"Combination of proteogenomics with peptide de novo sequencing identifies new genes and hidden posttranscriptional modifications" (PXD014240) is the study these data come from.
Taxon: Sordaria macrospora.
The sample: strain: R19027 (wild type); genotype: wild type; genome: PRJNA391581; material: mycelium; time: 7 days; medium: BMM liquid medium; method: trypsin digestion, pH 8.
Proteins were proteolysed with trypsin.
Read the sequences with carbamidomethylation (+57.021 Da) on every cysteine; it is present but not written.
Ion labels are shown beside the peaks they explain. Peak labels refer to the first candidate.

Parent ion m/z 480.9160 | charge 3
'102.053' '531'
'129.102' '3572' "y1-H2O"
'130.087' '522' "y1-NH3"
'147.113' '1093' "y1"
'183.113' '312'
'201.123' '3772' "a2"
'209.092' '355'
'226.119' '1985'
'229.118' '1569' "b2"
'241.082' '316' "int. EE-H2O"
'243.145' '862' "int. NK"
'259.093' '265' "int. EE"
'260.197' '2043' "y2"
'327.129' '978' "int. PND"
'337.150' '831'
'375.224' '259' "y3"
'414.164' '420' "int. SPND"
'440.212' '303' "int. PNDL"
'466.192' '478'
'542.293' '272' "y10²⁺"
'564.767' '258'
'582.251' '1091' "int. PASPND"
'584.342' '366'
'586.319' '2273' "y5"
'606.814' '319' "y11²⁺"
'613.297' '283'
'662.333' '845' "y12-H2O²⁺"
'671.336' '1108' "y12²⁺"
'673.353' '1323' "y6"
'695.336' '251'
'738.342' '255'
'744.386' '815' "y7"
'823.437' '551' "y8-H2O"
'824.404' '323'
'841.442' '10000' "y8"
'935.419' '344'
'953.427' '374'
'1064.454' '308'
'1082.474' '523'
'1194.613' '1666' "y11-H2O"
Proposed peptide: VEENKPASPNDLK, 0.99
Modifications: none
Molecular formula: C61H101N17O23
Theoretical neutral mass: 1439.7256 Da
Mass error: +0.4 ppm
Matched intensity: 82%
Bond coverage: 10 of 12
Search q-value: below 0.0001
From protein: Calcium-binding protein cnx1 (SMACR_04852, A0A8S8ZU24)
Residues whose order the peaks leave open: N4-K5, P9-N10